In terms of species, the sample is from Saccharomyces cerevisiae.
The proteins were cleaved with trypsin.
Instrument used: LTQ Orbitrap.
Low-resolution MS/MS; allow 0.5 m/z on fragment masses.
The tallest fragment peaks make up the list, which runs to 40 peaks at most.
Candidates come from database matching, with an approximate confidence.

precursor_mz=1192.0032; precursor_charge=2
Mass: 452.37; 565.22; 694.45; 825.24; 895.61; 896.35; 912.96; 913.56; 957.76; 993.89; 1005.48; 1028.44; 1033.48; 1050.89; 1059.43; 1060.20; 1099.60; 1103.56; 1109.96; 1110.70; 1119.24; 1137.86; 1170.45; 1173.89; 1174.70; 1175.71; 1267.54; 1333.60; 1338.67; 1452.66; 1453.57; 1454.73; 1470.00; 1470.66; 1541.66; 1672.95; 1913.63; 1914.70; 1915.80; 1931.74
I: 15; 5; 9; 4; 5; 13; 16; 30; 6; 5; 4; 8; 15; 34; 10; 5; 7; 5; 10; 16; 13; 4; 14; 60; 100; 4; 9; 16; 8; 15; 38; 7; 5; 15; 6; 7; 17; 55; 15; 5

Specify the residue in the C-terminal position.
Lysine, i.e. K.

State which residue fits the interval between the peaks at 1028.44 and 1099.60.
Observed 71.16, residue mass 71.04, matched to alanine (A).

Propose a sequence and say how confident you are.
QHMANEMAHYAADC(cam)WDGELK(+6) [99%]

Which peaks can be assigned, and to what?
y4 (452.37) | b5-NH3 (565.22) | b6-NH3 (694.45) | b7-NH3 (825.24) | b8-NH3 (896.35) | y7 or b8 (913.56) | y17(2+) (993.89) | y8 (1028.44) | b9-NH3 (1033.48) | y18(2+) or b18(2+) (1059.43) | y9 (1099.60) | y19-H2O(2+) (1119.24) | y10 (1170.45) | b11-NH3 (1267.54) | y11 (1333.60) | b12-NH3 (1338.67) | b13-H2O or y12-H2O (1452.66) | b13-NH3 or y12-NH3 (1453.57) | y12 or b13 (1470.66) | y13 (1541.66) | y14 (1672.95) | b16-H2O (1913.63) | b16-NH3 (1914.70) | b16 (1931.74)